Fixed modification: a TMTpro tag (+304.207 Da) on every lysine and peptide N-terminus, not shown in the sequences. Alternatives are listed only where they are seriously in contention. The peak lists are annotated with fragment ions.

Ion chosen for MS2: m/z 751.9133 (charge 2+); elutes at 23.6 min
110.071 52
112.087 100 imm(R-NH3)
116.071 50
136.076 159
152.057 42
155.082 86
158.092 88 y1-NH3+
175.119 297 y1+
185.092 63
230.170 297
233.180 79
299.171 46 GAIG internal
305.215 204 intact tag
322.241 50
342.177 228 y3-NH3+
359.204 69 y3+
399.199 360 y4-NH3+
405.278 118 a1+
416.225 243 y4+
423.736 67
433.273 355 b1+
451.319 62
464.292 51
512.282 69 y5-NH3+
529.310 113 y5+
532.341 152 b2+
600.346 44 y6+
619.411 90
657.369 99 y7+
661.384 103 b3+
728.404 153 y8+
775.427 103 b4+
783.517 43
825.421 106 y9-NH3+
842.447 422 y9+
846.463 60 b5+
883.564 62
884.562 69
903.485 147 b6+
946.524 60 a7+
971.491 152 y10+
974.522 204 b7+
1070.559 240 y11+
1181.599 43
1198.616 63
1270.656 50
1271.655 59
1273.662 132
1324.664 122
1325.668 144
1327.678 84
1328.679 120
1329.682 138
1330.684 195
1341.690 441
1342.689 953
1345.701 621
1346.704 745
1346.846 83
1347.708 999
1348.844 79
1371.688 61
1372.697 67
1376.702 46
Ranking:
* QVENAGAIGPSR - 99%
Elemental formula: C57[13C]7H108N18[15N]2O21; Monoisotopic mass: 1501.8173 Da; Share of listed intensity explained: 40%; Bonds covered: 10 of 11; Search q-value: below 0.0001; Measured neutral mass: 1501.812 Da

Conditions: The material is from Homo sapiens. Conditions of this sample: strain: LNCaP; material: nuclear lysate. Proteins were subjected to digestion with trypsin. The instrument was Orbitrap Exploris 480, and the fragmentation method was HCD.